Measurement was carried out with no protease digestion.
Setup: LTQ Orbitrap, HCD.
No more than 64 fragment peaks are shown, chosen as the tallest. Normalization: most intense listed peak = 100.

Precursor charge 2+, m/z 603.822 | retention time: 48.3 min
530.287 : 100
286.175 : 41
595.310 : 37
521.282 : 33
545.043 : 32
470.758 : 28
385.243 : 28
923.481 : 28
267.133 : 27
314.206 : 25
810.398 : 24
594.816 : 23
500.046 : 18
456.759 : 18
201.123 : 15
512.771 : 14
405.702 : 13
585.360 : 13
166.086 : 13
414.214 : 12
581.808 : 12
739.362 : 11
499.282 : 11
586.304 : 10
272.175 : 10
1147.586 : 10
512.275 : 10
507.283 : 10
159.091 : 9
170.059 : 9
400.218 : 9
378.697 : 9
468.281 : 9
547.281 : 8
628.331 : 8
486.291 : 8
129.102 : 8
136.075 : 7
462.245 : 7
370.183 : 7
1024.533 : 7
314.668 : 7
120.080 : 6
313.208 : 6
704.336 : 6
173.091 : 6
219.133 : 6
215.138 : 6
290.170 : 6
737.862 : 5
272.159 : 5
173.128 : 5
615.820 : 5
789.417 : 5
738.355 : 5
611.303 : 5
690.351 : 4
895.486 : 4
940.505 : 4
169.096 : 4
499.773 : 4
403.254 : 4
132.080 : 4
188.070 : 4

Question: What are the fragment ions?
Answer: 166.086: y1 +F | 267.133: y2 +T | 313.208: b2 +RR | 499.282: b3 +W | 628.331: b4 +E | 314.668: b4(2+) | 378.697: b5(2+) +Q | 414.214: b6(2+) +A | 940.505: b7 +L | 470.758: b7(2+) | 521.282: b8(2+) +T | 690.351: y6-H2O | 611.303: b4-NH3 | 739.362: b5-NH3 | 370.183: b5-NH3(2+) | 810.398: b6-NH3 | 405.702: b6-NH3(2+) | 923.481: b7-NH3 | 462.245: b7-NH3(2+) | 1024.533: b8-NH3 | 512.275: b8-H2O(2+) | 512.771: b8-NH3(2+) | 594.816: p-H2O(2+) | 595.310: p-NH3(2+) | 215.138: int(LT) | 286.175: int(ALT) | 120.080: Imm-F | 159.091: Imm-W

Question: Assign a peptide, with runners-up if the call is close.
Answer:
#1 RRWEQALTF - 0.99